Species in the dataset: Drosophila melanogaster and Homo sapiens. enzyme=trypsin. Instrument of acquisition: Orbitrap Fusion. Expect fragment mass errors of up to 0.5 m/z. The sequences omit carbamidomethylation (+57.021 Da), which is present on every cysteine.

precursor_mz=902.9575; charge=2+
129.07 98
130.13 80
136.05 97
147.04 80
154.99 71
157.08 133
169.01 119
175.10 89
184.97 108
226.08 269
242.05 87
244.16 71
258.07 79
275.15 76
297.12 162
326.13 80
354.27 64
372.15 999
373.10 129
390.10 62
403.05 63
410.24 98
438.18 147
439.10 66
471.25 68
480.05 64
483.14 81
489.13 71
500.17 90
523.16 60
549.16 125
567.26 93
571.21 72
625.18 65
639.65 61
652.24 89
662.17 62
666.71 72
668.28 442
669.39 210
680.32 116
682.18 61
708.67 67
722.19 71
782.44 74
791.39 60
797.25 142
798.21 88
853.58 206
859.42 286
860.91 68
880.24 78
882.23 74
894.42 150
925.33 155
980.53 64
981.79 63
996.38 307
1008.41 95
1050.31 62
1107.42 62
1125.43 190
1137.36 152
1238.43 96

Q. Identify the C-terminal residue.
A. It is lysine (K).

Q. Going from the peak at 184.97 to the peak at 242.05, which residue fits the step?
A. The residue matching the gap of 57.08 is glycine (G), residue mass 57.02.

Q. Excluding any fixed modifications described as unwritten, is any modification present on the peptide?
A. None to report.

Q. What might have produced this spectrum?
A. SPGPVELEAQEPAQPQK [0.99]

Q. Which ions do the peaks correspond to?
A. y1 at 147.04; y2 at 275.15; y3 at 372.15; y4 at 500.17; y5 at 571.21; y6 at 668.28; y7 at 797.25; y8 at 925.33; y9 at 996.38; y10 at 1125.43; y11 at 1238.43; y14^2 at 782.44; y16^2 at 859.42; b2 at 184.97; b3 at 242.05; b5 at 438.18; b6 at 567.26; b7 at 680.32; b9 at 880.24; b10 at 1008.41; b11 at 1137.36; y1-H2O at 129.07; y2-NH3 at 258.07; y4-NH3 at 483.14; y10-H2O at 1107.42; b6-H2O at 549.16; b7-H2O at 662.17; b8-H2O at 791.39; a2 at 157.08; a7 at 652.24; y3 isotope at 373.10; y6 isotope at 669.39; y7 isotope at 798.21

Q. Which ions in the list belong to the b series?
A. b2, b3, b5, b6, b7, b9, b10 and b11.

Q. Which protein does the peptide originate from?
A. Histone acetyltransferase MOF (mof, O02193, Drosophila melanogaster), residues 154 to 170.

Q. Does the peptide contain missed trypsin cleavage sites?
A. No missed cleavages.